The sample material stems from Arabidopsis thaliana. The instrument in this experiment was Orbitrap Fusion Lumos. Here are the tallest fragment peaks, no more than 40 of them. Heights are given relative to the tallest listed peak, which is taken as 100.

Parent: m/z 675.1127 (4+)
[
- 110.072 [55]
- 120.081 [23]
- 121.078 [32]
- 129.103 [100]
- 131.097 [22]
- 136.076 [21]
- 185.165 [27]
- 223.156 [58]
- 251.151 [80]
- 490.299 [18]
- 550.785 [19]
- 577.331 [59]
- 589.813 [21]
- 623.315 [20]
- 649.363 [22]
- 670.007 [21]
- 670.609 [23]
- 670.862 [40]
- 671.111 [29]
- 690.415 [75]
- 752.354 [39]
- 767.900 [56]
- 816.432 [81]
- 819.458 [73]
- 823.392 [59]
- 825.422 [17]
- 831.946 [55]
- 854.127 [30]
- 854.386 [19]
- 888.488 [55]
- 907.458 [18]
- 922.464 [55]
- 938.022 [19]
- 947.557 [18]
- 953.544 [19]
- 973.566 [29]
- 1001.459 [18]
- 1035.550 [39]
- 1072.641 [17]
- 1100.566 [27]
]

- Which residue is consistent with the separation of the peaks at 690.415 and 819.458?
  Taking the difference yields 129.043, in agreement with glutamate (E), residue mass 129.043.

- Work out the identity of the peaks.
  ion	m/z
y4+	490.299
y5+ +S	577.331
y6+ +L	690.415
y7+ +E	819.458
y8+ +K	947.557
y10++ +AC[Carbamidomethyl]	589.813
y13++ +NIE	767.900
y14++ +K	831.946
y15++ +I	888.488
y16++ +V	938.022
y17+++ +A	649.363
y22+++	816.432
y23+++ +L	854.127
b2+ +HL	251.151
b6+	623.315
b7+ +E	752.354
b8+ +A	823.392
b9+ +V	922.464
b10+ +I	1035.550
b18+++	670.007
a2+	223.156
precursor-H2O++++	670.609
imm(H)	110.072
precursor-H2O++++ iso1	670.862
precursor-H2O++++ iso2	671.111

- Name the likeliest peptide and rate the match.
    HLSGLDEAVIKNIEAC[Carbamidomethyl]KELSTITR (high)